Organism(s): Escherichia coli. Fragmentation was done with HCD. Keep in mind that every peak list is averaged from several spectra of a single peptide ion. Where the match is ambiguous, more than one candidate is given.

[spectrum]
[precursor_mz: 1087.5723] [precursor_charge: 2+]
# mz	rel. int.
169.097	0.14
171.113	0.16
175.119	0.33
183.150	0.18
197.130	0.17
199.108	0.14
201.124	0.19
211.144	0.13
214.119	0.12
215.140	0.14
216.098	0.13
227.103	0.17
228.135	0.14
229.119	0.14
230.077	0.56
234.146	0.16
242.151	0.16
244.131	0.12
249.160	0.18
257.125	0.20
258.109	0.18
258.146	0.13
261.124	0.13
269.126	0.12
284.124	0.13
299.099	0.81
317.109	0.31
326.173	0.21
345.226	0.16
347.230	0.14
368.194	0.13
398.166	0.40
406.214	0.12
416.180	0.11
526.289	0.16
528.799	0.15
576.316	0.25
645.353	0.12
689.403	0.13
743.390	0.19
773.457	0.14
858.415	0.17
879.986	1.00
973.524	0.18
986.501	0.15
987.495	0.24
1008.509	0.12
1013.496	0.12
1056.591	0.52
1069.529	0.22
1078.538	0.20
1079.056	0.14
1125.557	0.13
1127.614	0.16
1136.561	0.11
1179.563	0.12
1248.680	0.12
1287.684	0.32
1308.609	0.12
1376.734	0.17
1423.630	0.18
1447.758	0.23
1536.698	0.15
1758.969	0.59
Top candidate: NDSVPTLAQMTDKAIELLSK
Estimated confidence: 0.90
PTMs: none | Chemical formula: C93H160N24O33S | Calculated mass: 2173.1300 Da | Intensity explained: 38% | Cleavages seen: 9 of 19
Assigned peaks:
234.146,y2
347.230,y3
773.457,y7
1248.680,y11
1376.734,y12
1447.758,y13
1758.969,y16
879.986,y16(2+)
230.077,b2
317.109,b3
416.180,b4
299.099,b3-H2O
398.166,b4-H2O
1078.538,p-H2O(2+)
1079.056,p-NH3(2+)